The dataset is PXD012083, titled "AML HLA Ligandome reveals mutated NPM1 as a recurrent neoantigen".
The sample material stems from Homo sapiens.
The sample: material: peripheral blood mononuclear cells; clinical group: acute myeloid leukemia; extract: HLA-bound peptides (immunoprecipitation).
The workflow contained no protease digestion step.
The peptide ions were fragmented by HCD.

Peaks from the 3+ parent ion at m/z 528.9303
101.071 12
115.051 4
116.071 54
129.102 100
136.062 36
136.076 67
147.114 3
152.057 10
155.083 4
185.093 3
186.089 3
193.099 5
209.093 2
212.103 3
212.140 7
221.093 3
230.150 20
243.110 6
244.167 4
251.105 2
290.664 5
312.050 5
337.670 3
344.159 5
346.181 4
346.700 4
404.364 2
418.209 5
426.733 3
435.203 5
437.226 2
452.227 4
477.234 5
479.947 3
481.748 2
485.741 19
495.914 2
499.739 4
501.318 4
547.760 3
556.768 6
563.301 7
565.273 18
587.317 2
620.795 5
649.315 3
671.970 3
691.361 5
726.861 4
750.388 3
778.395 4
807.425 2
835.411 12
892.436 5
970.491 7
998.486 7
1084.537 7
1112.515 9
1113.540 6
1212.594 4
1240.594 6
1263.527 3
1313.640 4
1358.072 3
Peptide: YDRKQSGYGGQTKP
Chance of being right: 99%
Alternative assignments: none found
Modified residues: none
Elemental formula: C68H105N21O23
Theoretical neutral mass: 1583.7692 Da
Intensity explained: 43%
Backbone bonds with an ion: 10 of 13
Measured neutral mass: 1583.769 Da
Order taken from the database: Y1-R3
Peak identities:
- y1 +P, 116.071
- y2 +K, 244.167
- y6, 587.317
- y7 +Y, 750.388
- b3 +YDR, 435.203
- b4 +K, 563.301
- b5 +Q, 691.361
- b5^2, 346.181
- b6 +S, 778.395
- b7 +G, 835.411
- b7^2, 418.209
- b8 +Y, 998.486
- b8^2, 499.739
- b10 +GG, 1112.515
- b10^2, 556.768
- b11 +Q, 1240.594
- b11^2, 620.795
- b5-NH3^2, 337.670
- b10-H2O^2, 547.760
- b13-NH3^2, 726.861
- a2, 251.105
- a11, 1212.594
- GGQ internal, 243.110
- GGQT internal, 344.159
- immonium Q, 101.071
- immonium Y, 136.076